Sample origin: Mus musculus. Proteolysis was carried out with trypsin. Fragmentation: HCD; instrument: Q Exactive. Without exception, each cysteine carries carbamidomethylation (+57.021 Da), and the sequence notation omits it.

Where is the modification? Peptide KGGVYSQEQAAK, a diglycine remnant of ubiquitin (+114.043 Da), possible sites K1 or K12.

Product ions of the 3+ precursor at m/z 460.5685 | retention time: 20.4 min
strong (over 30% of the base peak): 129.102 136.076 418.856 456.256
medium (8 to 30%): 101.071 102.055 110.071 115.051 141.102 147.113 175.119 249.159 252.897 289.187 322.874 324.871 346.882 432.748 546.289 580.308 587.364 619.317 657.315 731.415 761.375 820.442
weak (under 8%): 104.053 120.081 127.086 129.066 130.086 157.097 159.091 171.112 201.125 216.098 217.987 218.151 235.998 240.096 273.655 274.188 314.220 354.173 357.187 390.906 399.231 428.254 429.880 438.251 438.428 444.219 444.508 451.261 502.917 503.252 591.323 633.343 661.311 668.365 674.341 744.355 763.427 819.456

The site is K1, that is, K[GG]GGVYSQEQAAK. Putting the modification on K1 matches b4 at 456.256, y5 at 546.289 and b5 at 619.317; putting it on K12 does not.

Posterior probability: 99%
Ions assigned:
- y1, 147.113
- y2, 218.151
- y3, 289.187
- y5, 546.289
- y6, 674.341
- y7, 761.375
- b3, 357.187
- b4, 456.256
- b5, 619.317
- y1-18, 129.102
- y1-17, 130.086
- y2-17, 201.125
- y6-17, 657.315
- y7-17, 744.355
- y9-18(2+), 503.252
- b4-18, 438.251
- a5, 591.323
- imm Q, 101.071
- imm E, 102.055
- imm Y, 136.076